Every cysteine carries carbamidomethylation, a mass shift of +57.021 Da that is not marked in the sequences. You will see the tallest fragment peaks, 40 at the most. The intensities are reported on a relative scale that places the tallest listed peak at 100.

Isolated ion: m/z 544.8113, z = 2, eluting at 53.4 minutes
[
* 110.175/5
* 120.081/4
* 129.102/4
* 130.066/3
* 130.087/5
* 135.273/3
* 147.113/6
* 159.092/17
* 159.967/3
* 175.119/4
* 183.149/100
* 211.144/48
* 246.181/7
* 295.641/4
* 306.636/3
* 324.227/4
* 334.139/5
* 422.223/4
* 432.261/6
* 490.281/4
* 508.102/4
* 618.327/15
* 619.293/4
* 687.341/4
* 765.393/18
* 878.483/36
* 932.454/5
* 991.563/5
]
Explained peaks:
  183.149 a2
  211.144 b2
  878.483 y7
  765.393 y6
  159.092 immonium W
  618.327 y5
  246.181 y2
  147.113 y1
  432.261 y3
  334.139 internal FGE
  991.563 y8
  130.087 y1-NH3
  324.227 b3
  120.081 immonium F
  129.102 y1-H2O
Possible sequences: {"PILFGEWVK": "firm"}
Mods: none | Elemental formula: C55H81N11O12 | Calculated mass: 1087.6066 Da | Precursor error: +1.3 ppm | Backbone bonds with an ion: 7 of 8 | Protein match: Ketimine reductase mu-crystallin (CRYM, Q14894) | Position in protein: 210-218 | Organism: Homo sapiens | Order not shown by the fragments: G5-E6

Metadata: The sample is from Homo sapiens. Which fragmentation method? HCD.